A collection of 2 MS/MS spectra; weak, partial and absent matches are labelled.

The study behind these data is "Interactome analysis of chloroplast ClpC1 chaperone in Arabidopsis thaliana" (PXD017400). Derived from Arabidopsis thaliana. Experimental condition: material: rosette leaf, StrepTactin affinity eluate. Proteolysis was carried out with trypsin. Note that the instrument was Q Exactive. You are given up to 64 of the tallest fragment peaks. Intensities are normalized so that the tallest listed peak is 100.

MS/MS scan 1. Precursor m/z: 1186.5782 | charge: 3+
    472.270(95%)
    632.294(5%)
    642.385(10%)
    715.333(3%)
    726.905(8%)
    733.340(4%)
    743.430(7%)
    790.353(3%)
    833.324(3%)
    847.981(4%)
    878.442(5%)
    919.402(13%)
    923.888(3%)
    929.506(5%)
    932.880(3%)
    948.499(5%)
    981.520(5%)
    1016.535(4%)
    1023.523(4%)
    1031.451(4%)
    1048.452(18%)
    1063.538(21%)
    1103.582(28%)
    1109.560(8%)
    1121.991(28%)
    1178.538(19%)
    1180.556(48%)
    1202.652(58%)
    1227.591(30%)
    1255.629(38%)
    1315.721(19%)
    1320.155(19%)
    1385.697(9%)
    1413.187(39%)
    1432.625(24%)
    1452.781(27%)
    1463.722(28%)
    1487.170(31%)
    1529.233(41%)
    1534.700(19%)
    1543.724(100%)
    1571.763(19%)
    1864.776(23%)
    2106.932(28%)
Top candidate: SKAESETGEEGPMVTESDIQHIVSSWTGIPVEK [99%]
Chemical formula: C152H241N39O57S
Explained intensity: 85%
Organism: Arabidopsis thaliana
Peaks accounted for: 472.270 [y4]; 632.294 [b6]; 642.385 [y6]; 715.333 [b7-H2O]; 726.905 [y13^2]; 733.340 [b7]; 743.430 [y7]; 790.353 [b8]; 919.402 [b9]; 923.888 [b18-H2O^2]; 929.506 [y8]; 932.880 [b18^2]; 948.499 [y17^2]; 1016.535 [y9]; 1048.452 [b10]; 1063.538 [y19^2]; 1103.582 [y10]; 1121.991 [b21^2]; 1178.538 [b22^2]; 1180.556 [parent-H2O^3]; 1202.652 [y11]; 1255.629 [y23^2]; 1315.721 [y12]; 1320.155 [y24^2]; 1413.187 [y26^2]; 1432.625 [b14]; 1452.781 [y13]; 1463.722 [y27^2]; 1487.170 [b28^2]; 1534.700 [b29-H2O^2]; 1543.724 [b29^2]; 1571.763 [y29^2]; 1864.776 [b18]

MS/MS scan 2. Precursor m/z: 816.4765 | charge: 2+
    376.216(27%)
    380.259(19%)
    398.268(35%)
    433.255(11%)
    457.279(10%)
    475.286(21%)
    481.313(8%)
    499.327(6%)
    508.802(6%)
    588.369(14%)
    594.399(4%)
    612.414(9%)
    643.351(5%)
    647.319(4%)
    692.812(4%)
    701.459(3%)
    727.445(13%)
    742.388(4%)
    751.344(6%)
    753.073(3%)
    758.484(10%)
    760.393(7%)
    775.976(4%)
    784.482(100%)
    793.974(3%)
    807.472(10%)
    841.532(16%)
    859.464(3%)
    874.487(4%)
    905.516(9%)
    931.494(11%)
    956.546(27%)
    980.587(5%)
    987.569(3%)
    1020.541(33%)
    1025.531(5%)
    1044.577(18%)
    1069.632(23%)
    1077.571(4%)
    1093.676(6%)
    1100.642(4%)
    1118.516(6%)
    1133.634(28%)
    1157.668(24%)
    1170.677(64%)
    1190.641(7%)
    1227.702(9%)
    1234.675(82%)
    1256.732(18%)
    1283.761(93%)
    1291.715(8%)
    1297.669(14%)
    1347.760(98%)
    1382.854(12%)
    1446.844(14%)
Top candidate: K(+57.02)VITLDM(+15.99)GLLVAGTK [65%]; (+57.02)-KVITLDM(+15.99)GLLVAGTK [25%]
The site of the modification is ambiguous.
Organism: Arabidopsis thaliana
Peaks accounted for, assuming the first: 376.216 [y4]; 380.259 [b3-H2O]; 398.268 [b3]; 457.279 [y5-H2O]; 475.286 [y5]; 481.313 [b4-H2O]; 499.327 [b4]; 588.369 [y6]; 594.399 [b5-H2O]; 612.414 [b5]; 701.459 [y7]; 727.445 [b6]; 758.484 [y8]; 784.482 [parent-CH4SO^2]; 807.472 [parent-H2O^2]; 874.487 [b7]; 905.516 [y9]; 931.494 [b8]; 956.546 [y10-CH4SO]; 980.587 [b9-CH4SO]; 1020.541 [y10]; 1044.577 [b9]; 1069.632 [y11-CH4SO]; 1133.634 [y11]; 1157.668 [b10]; 1170.677 [y12-CH4SO]; 1234.675 [y12]; 1256.732 [b11]; 1283.761 [y13-CH4SO]; 1347.760 [y13]; 1446.844 [y14]